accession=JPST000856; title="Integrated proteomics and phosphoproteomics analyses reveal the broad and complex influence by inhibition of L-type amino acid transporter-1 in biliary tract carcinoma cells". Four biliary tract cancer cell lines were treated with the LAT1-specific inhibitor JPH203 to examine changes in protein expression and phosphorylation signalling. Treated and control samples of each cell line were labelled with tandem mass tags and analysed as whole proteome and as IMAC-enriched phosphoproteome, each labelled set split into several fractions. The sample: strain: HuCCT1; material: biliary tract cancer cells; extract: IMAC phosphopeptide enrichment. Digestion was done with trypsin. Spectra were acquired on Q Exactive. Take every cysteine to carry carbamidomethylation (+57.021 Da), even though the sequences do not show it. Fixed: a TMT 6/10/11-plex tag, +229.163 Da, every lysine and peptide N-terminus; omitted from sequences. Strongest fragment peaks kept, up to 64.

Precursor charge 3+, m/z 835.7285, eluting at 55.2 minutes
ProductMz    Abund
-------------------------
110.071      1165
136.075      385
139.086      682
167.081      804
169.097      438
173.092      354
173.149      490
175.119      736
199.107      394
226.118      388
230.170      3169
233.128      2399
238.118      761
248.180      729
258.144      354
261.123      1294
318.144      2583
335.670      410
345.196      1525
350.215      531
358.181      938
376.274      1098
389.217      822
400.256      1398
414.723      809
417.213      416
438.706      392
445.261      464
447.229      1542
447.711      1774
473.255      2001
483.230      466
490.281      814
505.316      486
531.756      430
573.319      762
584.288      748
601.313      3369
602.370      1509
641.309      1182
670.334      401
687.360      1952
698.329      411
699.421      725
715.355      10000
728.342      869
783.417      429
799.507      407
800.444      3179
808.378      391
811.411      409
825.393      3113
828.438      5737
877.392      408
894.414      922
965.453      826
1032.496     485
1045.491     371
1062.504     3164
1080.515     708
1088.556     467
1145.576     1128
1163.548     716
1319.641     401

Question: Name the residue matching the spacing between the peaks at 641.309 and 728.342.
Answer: Gap of 87.033 observed, consistent with residue mass 87.032 for serine (S).

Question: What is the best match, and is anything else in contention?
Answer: {"DQQNLPYGVTPAS[Phospho]PSGHSQGR": 0.99}

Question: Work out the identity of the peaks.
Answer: 175.12 -> y1, 447.23 -> y4, 584.29 -> y5, 641.31 -> y6, 728.34 -> y7, 825.39 -> y8, 345.20 -> b1, 473.26 -> b2, 601.31 -> b3, 715.36 -> b4, 828.44 -> b5, 1088.56 -> b7, 1145.58 -> b8, 894.41 -> y9-H3PO4, 447.71 -> y9-H3PO4²⁺, 965.45 -> y10-H3PO4, 483.23 -> y10-H3PO4²⁺, 1062.50 -> y11-H3PO4, 531.76 -> y11-H3PO4²⁺, 1163.55 -> y12-H3PO4, 1319.64 -> y14-H3PO4, 698.33 -> b4-NH3, 811.41 -> b5-NH3, 445.26 -> a2, 573.32 -> a3, 687.36 -> a4, 800.44 -> a5, 169.10 -> PA internal, 199.11 -> TP internal, 233.13 -> PY-CO internal, 258.14 -> GVT internal, 261.12 -> PY internal, 318.14 -> PYG internal, 417.21 -> PYGV internal, 110.07 -> imm. H, 136.08 -> imm. Y, 230.17 -> tag ion

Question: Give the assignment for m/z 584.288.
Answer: m/z 584.288 is labelled y5, which refers to the last 5 residues (HSQGR), charge 1+.